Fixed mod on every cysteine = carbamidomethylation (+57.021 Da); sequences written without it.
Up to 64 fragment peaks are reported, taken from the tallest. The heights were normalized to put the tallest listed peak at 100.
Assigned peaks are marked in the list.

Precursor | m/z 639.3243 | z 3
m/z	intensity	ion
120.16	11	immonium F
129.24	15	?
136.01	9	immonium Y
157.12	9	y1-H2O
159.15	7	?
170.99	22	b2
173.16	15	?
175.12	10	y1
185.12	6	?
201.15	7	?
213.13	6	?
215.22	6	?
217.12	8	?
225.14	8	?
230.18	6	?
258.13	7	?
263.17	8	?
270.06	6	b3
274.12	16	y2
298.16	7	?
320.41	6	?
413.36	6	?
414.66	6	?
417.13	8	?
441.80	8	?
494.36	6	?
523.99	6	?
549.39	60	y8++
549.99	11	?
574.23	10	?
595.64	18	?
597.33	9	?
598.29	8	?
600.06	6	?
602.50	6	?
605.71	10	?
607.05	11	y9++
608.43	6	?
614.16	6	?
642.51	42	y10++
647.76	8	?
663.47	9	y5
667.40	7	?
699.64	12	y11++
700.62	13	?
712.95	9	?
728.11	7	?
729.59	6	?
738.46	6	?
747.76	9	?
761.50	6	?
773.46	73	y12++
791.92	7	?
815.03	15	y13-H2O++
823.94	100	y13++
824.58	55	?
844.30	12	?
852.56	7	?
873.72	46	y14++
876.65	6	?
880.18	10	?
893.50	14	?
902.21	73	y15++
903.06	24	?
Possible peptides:
- IGVTFDADYRDLFEVR: 99%
PTMs: none | Precursor error: +1.8 ppm | Intensity explained: 54% | Bond coverage: 11 of 15 | Precursor neutral mass: 1914.951 Da

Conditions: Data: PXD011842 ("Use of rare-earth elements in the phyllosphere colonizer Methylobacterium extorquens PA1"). The sample derives from Methylorubrum extorquens PA1. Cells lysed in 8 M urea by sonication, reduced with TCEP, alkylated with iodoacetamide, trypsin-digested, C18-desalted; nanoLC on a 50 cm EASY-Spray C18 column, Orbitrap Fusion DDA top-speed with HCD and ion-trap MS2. Proteins were proteolysed with trypsin. Spectra were recorded on Orbitrap Fusion using HCD fragmentation. Expect fragment mass errors of up to 0.5 m/z.